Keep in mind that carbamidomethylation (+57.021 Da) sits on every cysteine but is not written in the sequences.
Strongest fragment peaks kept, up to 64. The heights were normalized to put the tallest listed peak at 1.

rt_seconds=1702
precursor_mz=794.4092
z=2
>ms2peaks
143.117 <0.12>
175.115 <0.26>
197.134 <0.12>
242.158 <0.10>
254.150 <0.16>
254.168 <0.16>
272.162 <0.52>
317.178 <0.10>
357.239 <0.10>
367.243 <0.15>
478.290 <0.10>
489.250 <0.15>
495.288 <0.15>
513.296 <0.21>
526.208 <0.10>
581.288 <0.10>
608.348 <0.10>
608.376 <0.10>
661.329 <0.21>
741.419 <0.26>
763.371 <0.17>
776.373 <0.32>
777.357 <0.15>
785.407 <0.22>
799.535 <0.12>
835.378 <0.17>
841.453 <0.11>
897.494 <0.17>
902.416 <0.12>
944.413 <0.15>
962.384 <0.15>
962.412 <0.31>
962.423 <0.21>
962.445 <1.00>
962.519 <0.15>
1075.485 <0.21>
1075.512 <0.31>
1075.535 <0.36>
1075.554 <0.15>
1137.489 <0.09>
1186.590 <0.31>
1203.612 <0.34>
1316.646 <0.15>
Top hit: VATLQLWDTAGQER (good, 90%)
Mass error: -0.9 ppm
Backbone bonds with an ion: 5 of 13
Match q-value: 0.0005
Order not fixed by the main ion series: V1-T3, L4-Q5, W7-D8, T9-A10, G11-R14
Ions assigned:
143.12 a2
254.15 b3-H2O
272.16 b3
489.25 y4
495.29 b5-H2O
513.30 b5
608.38 b6-H2O
661.33 y6
785.41 precursor-H2O^2+
944.41 y8-H2O
962.42 y8
1075.51 y9
1316.65 y11

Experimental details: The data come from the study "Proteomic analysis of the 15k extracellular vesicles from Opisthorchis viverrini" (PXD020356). This sample is of Opisthorchis viverrini origin. Digestion of the proteins employed trypsin. Acquisition instrument: TripleTOF 6600.